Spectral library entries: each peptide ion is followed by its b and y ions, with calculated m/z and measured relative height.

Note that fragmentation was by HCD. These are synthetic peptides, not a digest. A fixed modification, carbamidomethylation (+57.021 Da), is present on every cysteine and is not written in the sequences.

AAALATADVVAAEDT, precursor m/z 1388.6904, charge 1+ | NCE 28
(214.119, 5) (b3)
(327.203, 11) (b4)
(398.240, 18) (b5)
(435.172, 3) (y4)
(499.287, 19) (b6)
(506.209, 3) (y5)
(570.325, 21) (b7)
(605.278, 5) (y6)
(685.352, 69) (b8)
(704.346, 3) (y7)
(784.420, 100) (b9)
(883.488, 69) (b10)
(954.525, 47) (b11)
(1025.563, 22) (b12)
(1154.605, 8) (b13)
(1269.632, 7) (b14)

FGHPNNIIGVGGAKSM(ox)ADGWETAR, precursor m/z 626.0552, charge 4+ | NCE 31
(175.119, 10) (y1)
(246.156, 2) (y2)
(331.666, 2) (y5(2+))
(334.151, 9) (b6(2+))
(342.156, 9) (b3)
(347.204, 11) (y3)
(390.693, 21) (b7(2+))
(447.235, 3) (b8(2+))
(475.746, 4) (b9(2+))
(476.246, 21) (y4)
(553.252, 4) (b5)
(617.820, 2) (b13(2+))
(634.290, 12) (y11(2+))
(662.326, 6) (y5)
(667.295, 55) (b6)
(669.809, 3) (y12(2+))
(698.320, 20) (y13(2+))
(719.347, 27) (y6)
(726.830, 83) (y14(2+))
(776.365, 18) (y15(2+))
(776.367, 18) (b23(3+))
(780.379, 64) (b7)
(798.901, 11) (b16(2+))
(804.875, 100) (y16(2+))
(834.374, 11) (y7)
(861.417, 19) (y17(2+))
(893.463, 10) (b8)
(905.411, 7) (y8)
(950.484, 22) (b9)
(1052.447, 5) (y9)
(1139.479, 15) (y10)

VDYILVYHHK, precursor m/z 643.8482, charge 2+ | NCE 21
(147.113, 10) (y1)
(215.103, 12) (b2)
(284.172, 24) (y2)
(378.166, 57) (b3)
(398.727, 2) (y6(2+))
(421.231, 18) (y3)
(455.269, 5) (y7(2+))
(491.250, 33) (b4)
(536.801, 100) (y8(2+))
(570.795, 5) (b9(2+))
(584.294, 50) (y4)
(594.314, 25) (y9(2+))
(604.334, 34) (b5)
(683.362, 62) (y5)
(703.403, 18) (b6)
(796.446, 86) (y6)
(866.466, 6) (b7)
(909.531, 22) (y7)
(1003.525, 16) (b8)
(1072.594, 14) (y8)
(1140.584, 12) (b9)
(1187.621, 3) (y9)

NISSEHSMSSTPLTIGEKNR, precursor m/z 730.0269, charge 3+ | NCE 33
(175.119, 28) (y1)
(228.134, 30) (b2)
(302.164, 5) (y5(2+))
(315.166, 8) (b3)
(358.706, 7) (y6(2+))
(409.230, 20) (y7(2+))
(417.257, 30) (y3)
(514.298, 47) (y9(2+))
(546.299, 19) (y4)
(603.321, 100) (y5)
(668.300, 7) (b6)
(716.405, 47) (y6)
(755.332, 6) (b7)
(817.453, 95) (y7)
(829.420, 17) (y15(2+))
(930.537, 23) (y8)
(980.973, 27) (y18(2+))
(1027.589, 80) (y9)
(1161.484, 9) (b11)

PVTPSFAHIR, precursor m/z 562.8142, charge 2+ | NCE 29
(175.119, 16) (y1)
(197.128, 62) (b2)
(298.176, 35) (b3)
(414.230, 23) (y7(2+))
(464.754, 35) (y8(2+))
(730.399, 6) (y6)
(827.452, 100) (y7)
(928.500, 49) (y8)
(1027.568, 10) (y9)

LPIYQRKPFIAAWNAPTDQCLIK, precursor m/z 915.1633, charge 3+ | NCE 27
(147.113, 8) (y1)
(211.144, 17) (b2)
(260.197, 4) (y2)
(324.228, 9) (b3)
(487.752, 17) (y8(2+))
(572.337, 9) (b9(2+))
(615.350, 7) (b5)
(628.879, 11) (b10(2+))
(661.370, 12) (y5)
(664.398, 12) (b11(2+))
(699.916, 32) (b12(2+))
(771.451, 8) (b6)
(792.956, 36) (b13(2+))
(849.978, 37) (b14(2+))
(885.496, 55) (b15(2+))
(899.546, 9) (b7)
(974.498, 100) (y8)
(1042.060, 11) (b18(2+))
(1045.535, 40) (y9)
(1159.578, 44) (y10)
(1210.631, 6) (y20(2+))
(1242.646, 6) (b21(2+))
(1345.657, 17) (y11)
(1398.826, 5) (b12)
(1416.694, 10) (y12)
(1487.731, 6) (y13)

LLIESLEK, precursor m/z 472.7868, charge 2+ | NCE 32
(147.113, 5) (y1)
(227.175, 33) (b2)
(276.155, 11) (y2)
(340.259, 1) (b3)
(359.703, 2) (y6(2+))
(389.239, 6) (y3)
(476.271, 25) (y4)
(556.334, 1) (b5)
(605.314, 32) (y5)
(718.398, 100) (y6)
(831.482, 26) (y7)

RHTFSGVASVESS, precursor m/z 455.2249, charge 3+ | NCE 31
(106.050, 75) (y1)
(193.082, 100) (y2)
(198.111, 4) (b3(2+))
(294.167, 14) (b2)
(315.161, 13) (b5(2+))
(322.124, 6) (y3)
(343.672, 31) (b6(2+))
(393.206, 93) (b7(2+))
(395.215, 11) (b3)
(428.725, 75) (b8(2+))
(472.241, 47) (b9(2+))
(542.283, 13) (b4)
(629.315, 13) (b5)
(686.337, 66) (b6)
(785.405, 36) (b7)
(856.442, 29) (b8)
(943.474, 46) (b9)
(1042.543, 12) (b10)

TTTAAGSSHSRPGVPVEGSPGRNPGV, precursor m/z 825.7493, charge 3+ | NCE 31
(175.108, 20) (y2)
(203.103, 21) (b2)
(304.150, 8) (b3)
(529.255, 10) (b11(2+))
(583.302, 12) (y12(2+))
(655.826, 17) (b14(2+))
(696.379, 22) (y7)
(753.887, 10) (b16(2+))
(831.440, 14) (y17(2+))
(840.432, 27) (y9)
(899.969, 24) (y18(2+))
(943.485, 30) (y19(2+))
(969.475, 11) (y10)
(987.001, 16) (y20(2+))
(1015.512, 100) (y21(2+))
(1051.030, 64) (y22(2+))
(1086.549, 48) (y23(2+))
(1137.073, 36) (y24(2+))
(1165.596, 24) (y12)

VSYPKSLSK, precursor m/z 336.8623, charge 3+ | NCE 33
(147.113, 44) (y1)
(187.108, 4) (b2)
(234.145, 41) (y2)
(330.208, 51) (y6(2+))
(347.229, 15) (y3)
(411.740, 3) (y7(2+))
(434.261, 78) (y4)
(562.356, 44) (y5)
(659.409, 100) (y6)

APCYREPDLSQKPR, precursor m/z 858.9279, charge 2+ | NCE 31
(175.119, 8) (y1)
(272.172, 18) (y2)
(329.128, 5) (b3)
(613.336, 6) (y10(2+))
(648.292, 11) (b5)
(694.868, 10) (y11(2+))
(728.441, 100) (y6)
(774.883, 10) (y12(2+))
(777.335, 19) (b6)
(940.521, 35) (y8)
(989.415, 96) (b8)
(1069.564, 12) (y9)
(1189.531, 5) (b10)
(1317.589, 9) (b11)
(1445.684, 16) (b12)